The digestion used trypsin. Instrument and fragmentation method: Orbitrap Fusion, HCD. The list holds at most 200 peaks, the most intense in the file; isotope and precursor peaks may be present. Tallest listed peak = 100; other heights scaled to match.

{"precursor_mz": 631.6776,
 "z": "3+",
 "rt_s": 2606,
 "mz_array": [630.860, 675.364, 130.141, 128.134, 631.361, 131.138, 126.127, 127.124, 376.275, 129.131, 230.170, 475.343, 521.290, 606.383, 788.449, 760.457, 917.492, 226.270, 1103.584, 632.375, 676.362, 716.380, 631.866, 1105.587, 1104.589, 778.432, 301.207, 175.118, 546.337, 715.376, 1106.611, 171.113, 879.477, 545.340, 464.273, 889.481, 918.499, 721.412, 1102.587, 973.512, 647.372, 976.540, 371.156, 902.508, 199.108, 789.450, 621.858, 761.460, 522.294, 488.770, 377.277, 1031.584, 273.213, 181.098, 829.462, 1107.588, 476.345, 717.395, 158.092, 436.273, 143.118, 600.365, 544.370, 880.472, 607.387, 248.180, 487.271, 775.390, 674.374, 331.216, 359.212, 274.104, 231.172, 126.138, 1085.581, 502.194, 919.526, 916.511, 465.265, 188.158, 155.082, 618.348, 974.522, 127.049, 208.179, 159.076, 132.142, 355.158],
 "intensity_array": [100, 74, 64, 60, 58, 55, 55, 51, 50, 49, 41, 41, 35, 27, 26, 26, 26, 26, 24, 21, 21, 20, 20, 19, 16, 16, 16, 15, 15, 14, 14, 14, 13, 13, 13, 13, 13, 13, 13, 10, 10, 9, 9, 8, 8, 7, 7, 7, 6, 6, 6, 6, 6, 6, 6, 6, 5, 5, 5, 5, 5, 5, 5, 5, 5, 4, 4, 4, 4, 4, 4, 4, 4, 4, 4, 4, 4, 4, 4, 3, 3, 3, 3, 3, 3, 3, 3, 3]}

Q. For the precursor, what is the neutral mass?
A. Using (m/z − 1.00728) × 3, the mass is 1892.011 Da.

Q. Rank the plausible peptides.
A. [TMT6plex]-AYGPGIEPTGN[Deamidated]MVK[TMT6plex], probability 99%

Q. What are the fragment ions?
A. 126.127 = tag reporter, 127.124 = tag reporter, 128.134 = tag reporter, 129.131 = tag reporter, 130.141 = tag reporter, 131.138 = tag reporter, 132.142 = tag reporter+i, 143.118 = internal GI-CO, 155.082 = internal GP, 159.076 = internal TG, 171.113 = internal GI, 181.098 = internal PT-H2O, 199.108 = internal PT, 230.170 = cleaved tag, 231.172 = cleaved tag+i, 273.213 = a1, 274.104 = internal TGN[Deamidated], 301.207 = b1, 371.156 = internal PTGN[Deamidated], 376.275 = y1, 377.277 = y1+i, 436.273 = a2, 464.273 = b2, 475.343 = y2, 476.345 = y2+i, 488.770 = y7²⁺, 502.194 = internal PTGN[Deamidated]M, 521.290 = b3, 522.294 = b3+i, 606.383 = y3, 607.387 = y3+i, 618.348 = b4, 647.372 = a5, 675.364 = b5, 676.362 = b5+i, 715.376 = y12²⁺, 721.412 = y4, 760.457 = a6, 761.460 = a6+i, 778.432 = y5, 788.449 = b6, 789.450 = b6+i, 879.477 = y6, 917.492 = b7, 918.499 = b7+i, 976.540 = y7, 1105.587 = y8

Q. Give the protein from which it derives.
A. Filamin-A (FLNA, P21333), residues 286 to 299.

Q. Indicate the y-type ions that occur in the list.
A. y1, y2, y3, y4, y5, y6, y7, y8 and y12.